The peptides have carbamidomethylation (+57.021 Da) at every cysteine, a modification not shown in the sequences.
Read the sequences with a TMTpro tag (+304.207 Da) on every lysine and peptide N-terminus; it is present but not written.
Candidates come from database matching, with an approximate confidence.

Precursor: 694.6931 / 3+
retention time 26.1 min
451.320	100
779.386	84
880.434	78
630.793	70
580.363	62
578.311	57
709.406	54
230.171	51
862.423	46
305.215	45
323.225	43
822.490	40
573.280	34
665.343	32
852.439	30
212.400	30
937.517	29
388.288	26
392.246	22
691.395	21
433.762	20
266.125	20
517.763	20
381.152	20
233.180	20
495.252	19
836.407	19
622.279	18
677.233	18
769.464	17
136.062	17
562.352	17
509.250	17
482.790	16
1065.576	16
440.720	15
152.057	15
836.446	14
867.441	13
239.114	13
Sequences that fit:
  SGESNTHQDIEEK, probability 0.99
Modified residues: only the fixed ones | Molecular formula: C74[13C]14H142N20[15N]4O33 | Theoretical neutral mass: 2081.0522 Da | Bonds covered: 11 of 12 | Protein's organism: Mus musculus | Measured neutral mass: 2081.057 Da
Interpreted peaks:
239.114	int(TH)
266.125	int(HQ)
305.215	cleaved tag
381.152	int(HQD)
392.246	b1
451.320	y1
509.250	b7^2
562.352	y2-H2O
573.280	b8^2
578.311	b3
580.363	y2
622.279	b9-NH3^2
630.793	b9^2
665.343	b4
691.395	y3-H2O
709.406	y3
779.386	b5
822.490	y4
852.439	a6
862.423	b6-H2O
880.434	b6
937.517	y5
1065.576	y6

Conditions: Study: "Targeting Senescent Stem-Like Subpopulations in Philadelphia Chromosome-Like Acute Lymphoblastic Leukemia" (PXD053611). The sample comes from Mus musculus. Cells were lysed, digested, desalted and labelled with TMT16, then pooled. The pool was separated by high-pH HPLC into 40 fractions concatenated to 20. Phosphopeptides were enriched with TiO2 and analysed on a Q Exactive HF. Experimental condition: run type: fraction series; material: leukemia cells from xenograft; health: CRLF2-rearranged Ph-like B-cell acute lymphoblastic leukemia; treatment: ruxolitinib in vivo; extract: TiO2 phosphopeptide enrichment; mixed channels: ruxolitinib 0, 3, 7, 28, 56 days in two xenograft models; fraction: 18. Cleavage enzyme: trypsin. The spectra come from Q Exactive HF, and fragmentation was by HCD.